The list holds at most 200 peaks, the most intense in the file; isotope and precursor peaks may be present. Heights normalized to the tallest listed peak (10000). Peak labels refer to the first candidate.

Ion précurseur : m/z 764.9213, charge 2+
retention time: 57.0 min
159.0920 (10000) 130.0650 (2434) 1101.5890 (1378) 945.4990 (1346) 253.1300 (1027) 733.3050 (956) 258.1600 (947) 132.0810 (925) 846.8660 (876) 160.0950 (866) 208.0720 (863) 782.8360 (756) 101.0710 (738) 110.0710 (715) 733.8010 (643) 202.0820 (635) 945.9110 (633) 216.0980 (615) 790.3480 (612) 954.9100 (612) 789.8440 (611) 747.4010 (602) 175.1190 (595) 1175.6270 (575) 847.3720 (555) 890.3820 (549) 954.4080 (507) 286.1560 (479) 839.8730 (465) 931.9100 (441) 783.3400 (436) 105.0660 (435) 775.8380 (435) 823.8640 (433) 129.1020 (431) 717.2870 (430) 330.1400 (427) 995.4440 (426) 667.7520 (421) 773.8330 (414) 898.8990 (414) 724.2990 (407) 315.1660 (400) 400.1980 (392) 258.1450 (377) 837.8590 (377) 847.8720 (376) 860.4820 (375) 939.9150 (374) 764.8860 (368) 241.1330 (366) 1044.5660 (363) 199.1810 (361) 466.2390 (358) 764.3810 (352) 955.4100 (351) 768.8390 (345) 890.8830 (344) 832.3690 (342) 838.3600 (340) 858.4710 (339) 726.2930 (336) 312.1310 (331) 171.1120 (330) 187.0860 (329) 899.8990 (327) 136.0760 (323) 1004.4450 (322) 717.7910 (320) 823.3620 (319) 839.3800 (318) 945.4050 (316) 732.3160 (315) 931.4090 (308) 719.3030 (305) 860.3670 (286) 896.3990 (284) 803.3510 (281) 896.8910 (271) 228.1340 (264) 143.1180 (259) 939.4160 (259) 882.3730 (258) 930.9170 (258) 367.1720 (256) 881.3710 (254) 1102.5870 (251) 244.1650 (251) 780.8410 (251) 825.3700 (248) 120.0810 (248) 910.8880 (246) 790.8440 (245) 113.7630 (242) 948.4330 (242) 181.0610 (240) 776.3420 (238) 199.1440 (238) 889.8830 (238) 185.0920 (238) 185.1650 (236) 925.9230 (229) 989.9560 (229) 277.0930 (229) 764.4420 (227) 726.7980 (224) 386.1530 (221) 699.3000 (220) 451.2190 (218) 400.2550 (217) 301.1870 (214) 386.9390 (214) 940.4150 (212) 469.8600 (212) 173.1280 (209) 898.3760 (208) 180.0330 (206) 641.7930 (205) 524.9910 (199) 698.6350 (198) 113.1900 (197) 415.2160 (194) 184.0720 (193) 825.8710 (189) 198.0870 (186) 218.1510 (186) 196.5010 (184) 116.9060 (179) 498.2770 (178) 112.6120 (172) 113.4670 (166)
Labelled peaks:
a2+	143.1180
b2+	171.1120
y1+	175.1190
b3+	258.1450
b4+	315.1660
y8+	858.4710
y9+	945.4990
y10+	1044.5660
y11+	1101.5890
y11+ 13C	1102.5870
First choice: VASGLGVSADDLLGVR (0.90)
Mods: none; Formula: C65H113N19O23; Calculated mass: 1527.8257 Da; Mass error: +1.6 ppm; Bond coverage: 8 of 15; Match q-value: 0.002; Taxon: Mycobacterium tuberculosis

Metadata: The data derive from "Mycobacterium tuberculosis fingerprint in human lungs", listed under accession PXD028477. Organisms in this study: Homo sapiens and Mycobacterium tuberculosis H37Rv. The sample: material: exhaled breath condensate; extract: total protein, trypsin digest. Enzymatic digestion was performed using trypsin. Tandem mass spectra were obtained on Q Exactive HF-X.